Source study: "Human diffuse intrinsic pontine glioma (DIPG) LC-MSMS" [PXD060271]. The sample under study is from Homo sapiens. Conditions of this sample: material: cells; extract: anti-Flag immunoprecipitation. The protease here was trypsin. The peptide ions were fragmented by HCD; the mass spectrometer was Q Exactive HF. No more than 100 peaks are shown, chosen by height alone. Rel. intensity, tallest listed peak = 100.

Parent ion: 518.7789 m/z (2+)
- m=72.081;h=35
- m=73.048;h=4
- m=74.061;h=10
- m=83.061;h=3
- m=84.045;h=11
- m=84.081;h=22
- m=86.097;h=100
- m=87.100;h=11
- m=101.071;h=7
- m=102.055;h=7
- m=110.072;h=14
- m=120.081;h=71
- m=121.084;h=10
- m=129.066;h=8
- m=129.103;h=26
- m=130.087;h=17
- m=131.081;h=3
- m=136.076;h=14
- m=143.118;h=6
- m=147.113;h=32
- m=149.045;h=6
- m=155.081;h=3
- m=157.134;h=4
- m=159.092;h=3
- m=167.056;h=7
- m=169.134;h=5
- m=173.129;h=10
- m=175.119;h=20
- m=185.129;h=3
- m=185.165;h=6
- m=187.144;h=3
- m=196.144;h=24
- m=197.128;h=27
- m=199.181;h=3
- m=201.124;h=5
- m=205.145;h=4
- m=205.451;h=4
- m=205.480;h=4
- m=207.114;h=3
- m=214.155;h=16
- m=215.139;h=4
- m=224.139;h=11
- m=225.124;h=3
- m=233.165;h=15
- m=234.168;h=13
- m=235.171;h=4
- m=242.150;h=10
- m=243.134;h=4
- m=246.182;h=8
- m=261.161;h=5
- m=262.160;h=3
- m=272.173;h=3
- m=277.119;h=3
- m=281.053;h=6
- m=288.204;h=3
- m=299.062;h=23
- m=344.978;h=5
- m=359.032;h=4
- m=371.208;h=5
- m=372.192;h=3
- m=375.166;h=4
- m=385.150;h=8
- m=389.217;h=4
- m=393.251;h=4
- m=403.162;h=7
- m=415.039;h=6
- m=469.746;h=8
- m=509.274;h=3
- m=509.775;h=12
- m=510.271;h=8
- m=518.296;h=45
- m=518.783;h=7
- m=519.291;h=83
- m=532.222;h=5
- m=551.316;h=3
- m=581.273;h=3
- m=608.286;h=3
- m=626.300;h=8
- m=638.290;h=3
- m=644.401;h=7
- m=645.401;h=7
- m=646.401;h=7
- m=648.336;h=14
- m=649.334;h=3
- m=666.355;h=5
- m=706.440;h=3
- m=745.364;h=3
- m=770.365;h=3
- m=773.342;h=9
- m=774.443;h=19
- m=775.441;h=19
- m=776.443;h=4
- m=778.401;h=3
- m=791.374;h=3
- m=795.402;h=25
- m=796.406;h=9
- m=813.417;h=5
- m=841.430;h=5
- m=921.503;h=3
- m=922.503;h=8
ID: QIFN[Ammonia-loss]GTFVK
Confidence in the match: probable
Mods: ammonia loss on N4; Error: +4.2 ppm; Intensity explained: 47%; Taxon: Homo sapiens; Order not shown by the fragments: Q1-I2, G5-T6
Fragment annotation:
| m/z | ion |
|---|---|
| 147.11 | y1 |
| 246.18 | y2 |
| 393.25 | y3 |
| 551.32 | y5 |
| 648.34 | y6 |
| 795.40 | y7 |
| 242.15 | b2 |
| 389.22 | b3 |
| 791.37 | b7 |
| 129.10 | y1-H2O |
| 130.09 | y1-NH3 |
| 224.14 | b2-H2O |
| 225.12 | b2-NH3 |
| 371.21 | b3-H2O |
| 372.19 | b3-NH3 |
| 626.30 | b6-H2O |
| 101.07 | a1 |
| 214.16 | a2 |
| 509.78 | precursor-H2O 2+ |
| 233.17 | int IF-CO |
| 261.16 | int IF |
| 403.16 | int FN[Ammonia-loss]GT |
| 72.08 | imm V |
| 74.06 | imm T |
| 84.05 | imm Q-NH3 |
| 84.08 | imm K-NH3 |
| 86.10 | imm L/I |
| 120.08 | imm F |
| 87.10 | imm L/I M+1 |
| 121.08 | imm F M+1 |
| 649.33 | y6 M+1 |
| 796.41 | y7 M+1 |